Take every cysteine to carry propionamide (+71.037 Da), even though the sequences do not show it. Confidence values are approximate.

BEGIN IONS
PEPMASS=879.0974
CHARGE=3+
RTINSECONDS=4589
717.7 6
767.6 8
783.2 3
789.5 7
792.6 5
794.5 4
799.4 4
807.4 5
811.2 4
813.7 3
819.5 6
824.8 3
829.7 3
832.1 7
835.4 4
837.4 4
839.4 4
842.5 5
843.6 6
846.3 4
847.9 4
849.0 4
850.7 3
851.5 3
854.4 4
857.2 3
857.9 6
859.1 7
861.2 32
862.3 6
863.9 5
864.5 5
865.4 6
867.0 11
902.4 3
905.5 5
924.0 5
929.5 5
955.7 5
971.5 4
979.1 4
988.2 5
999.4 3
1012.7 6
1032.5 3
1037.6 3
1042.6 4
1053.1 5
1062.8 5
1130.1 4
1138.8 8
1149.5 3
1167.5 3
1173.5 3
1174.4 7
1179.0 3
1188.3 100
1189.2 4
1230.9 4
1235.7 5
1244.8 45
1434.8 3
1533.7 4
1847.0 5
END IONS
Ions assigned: y7 789.5; y8 902.4; b9 929.5; b13 1434.8; b14 1533.7; b14++ 767.6; b15++ 832.1; b16++ 867.0; b17 1847.0; b18++ 988.2; b22++ 1188.3; b23++ 1244.8
Ranked matches:
* SELALTEGQFMQVVEALQEDGVLE (0.60)
* something else (0.40)

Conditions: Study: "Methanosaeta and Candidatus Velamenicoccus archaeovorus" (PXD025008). Recorded for this sample: run type: fraction series; organism: Methanosaeta and Candidatus Velamenicoccus archaeovorus (enrichment culture); material: cells; medium: methanogenic medium with limonene as carbon source; fraction: gel slice 01. The peptides come from proteins digested with trypsin. These are CID spectra acquired on LTQ Orbitrap Velos. MS2 resolution: low (0.5 m/z tolerance).